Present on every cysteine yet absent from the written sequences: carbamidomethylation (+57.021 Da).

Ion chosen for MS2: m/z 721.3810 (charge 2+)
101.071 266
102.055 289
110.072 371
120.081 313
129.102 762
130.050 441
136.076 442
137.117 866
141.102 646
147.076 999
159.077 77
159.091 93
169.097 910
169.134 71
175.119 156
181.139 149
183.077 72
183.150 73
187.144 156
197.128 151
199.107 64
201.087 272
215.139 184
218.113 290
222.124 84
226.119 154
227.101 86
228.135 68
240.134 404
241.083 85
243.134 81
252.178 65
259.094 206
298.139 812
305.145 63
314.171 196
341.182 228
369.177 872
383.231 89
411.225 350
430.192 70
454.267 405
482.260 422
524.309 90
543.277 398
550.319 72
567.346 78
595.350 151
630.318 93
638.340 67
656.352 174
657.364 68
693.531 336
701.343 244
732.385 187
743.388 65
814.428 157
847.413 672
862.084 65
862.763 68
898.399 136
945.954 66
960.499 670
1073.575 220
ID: APAEILN[+0.9840]GKEISAQ
Estimated probability: 0.99
Could also be: none close
Chemical formula: C62H104N16O23 | Bond coverage: 9 of 13 | Source protein: C-1-tetrahydrofolate synthase, cytoplasmic (MTHFD1, P11586) | Species: Homo sapiens | Measured neutral mass: 1440.747 Da | Order taken from the database: A1-P2, G8-I11
Peak assignments:
101.071 266 immonium Q
102.055 289 immonium E
110.072 371 unassigned
120.081 313 unassigned
129.102 762 unassigned
130.050 441 y1-NH3
136.076 442 unassigned
137.117 866 unassigned
141.102 646 a2
147.076 999 y1
159.077 77 int SA
159.091 93 unassigned
169.097 910 b2
169.134 71 unassigned
175.119 156 unassigned
181.139 149 unassigned
183.077 72 unassigned
183.150 73 unassigned
187.144 156 unassigned
197.128 151 unassigned
199.107 64 unassigned
201.087 272 y2-NH3
215.139 184 int EI-CO
218.113 290 y2
222.124 84 b3-H2O
226.119 154 unassigned
227.101 86 unassigned
228.135 68 unassigned
240.134 404 b3
241.083 85 unassigned
243.134 81 int EI
252.178 65 unassigned
259.094 206 unassigned
298.139 812 int PAE
305.145 63 y3
314.171 196 int AEI
341.182 228 a4
369.177 872 b4
383.231 89 unassigned
411.225 350 int PAEI
430.192 70 int N[+0.9840]GKE
454.267 405 a5
482.260 422 b5
524.309 90 int PAEIL
543.277 398 unassigned
550.319 72 unassigned
567.346 78 a6
595.350 151 b6
630.318 93 unassigned
638.340 67 unassigned
656.352 174 unassigned
657.364 68 unassigned
693.531 336 unassigned
701.343 244 unassigned
732.385 187 y7
743.388 65 unassigned
814.428 157 unassigned
847.413 672 y8
862.084 65 unassigned
862.763 68 unassigned
898.399 136 unassigned
945.954 66 unassigned
960.499 670 y9
1073.575 220 y10

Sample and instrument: Sample species: Homo sapiens. Conditions of this sample: strain: MCF-7; material: cell lysate; method: SILAC, Q Exactive; silac pair: MCF-7 vs MCF-7 control. Fragmentation was carried out by HCD.